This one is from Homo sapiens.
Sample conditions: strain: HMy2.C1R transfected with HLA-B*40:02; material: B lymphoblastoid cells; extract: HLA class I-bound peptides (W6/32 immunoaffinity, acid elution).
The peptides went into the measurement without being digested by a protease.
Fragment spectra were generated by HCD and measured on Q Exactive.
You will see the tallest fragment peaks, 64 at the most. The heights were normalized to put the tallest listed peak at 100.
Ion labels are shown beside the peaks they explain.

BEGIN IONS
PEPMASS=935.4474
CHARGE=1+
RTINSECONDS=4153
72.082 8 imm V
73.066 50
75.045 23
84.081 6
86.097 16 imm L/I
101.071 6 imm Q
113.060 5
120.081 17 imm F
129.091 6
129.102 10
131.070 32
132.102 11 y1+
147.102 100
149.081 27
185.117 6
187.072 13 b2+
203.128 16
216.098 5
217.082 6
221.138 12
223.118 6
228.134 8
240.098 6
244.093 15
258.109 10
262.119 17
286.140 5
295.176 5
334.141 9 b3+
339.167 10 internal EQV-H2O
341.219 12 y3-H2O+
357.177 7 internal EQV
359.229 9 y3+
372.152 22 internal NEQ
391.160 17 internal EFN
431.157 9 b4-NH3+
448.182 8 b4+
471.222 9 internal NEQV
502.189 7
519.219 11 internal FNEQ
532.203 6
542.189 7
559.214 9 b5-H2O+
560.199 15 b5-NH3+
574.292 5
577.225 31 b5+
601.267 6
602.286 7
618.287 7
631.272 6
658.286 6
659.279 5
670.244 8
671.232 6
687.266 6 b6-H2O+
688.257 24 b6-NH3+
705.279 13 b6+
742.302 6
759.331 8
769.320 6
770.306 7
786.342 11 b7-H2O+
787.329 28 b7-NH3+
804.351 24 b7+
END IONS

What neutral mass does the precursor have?
(m/z − 1.00728) × 1 = 934.440 Da.

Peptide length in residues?
8 residues in total.

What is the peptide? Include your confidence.
GEFNEQVL 0.98